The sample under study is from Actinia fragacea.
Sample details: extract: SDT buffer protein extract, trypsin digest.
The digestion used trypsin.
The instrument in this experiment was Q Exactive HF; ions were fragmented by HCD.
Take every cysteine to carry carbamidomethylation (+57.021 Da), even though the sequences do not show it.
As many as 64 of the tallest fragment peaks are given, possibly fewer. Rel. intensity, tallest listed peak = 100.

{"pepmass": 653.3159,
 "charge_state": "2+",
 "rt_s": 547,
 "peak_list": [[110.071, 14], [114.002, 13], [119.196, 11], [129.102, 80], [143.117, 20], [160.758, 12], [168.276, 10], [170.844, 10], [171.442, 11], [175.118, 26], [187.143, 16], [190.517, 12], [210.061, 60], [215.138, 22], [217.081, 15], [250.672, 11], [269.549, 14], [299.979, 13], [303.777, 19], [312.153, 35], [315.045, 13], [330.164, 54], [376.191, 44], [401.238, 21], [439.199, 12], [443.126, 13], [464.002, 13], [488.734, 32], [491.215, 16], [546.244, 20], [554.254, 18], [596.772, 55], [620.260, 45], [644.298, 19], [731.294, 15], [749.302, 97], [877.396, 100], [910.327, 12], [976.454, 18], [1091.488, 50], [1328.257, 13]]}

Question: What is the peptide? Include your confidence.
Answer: ITDVKEEDSNR, very strong

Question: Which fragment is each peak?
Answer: {"175.12": "y1", "187.14": "a2", "215.14": "b2", "217.08": "int(TD)", "312.15": "b3-H2O", "330.16": "b3", "376.19": "y3", "439.20": "y7^2", "488.73": "y8^2", "491.22": "y4", "546.24": "y9^2", "596.77": "y10^2", "620.26": "y5", "731.29": "y6-H2O", "749.30": "y6", "877.40": "y7", "976.45": "y8", "1091.49": "y9"}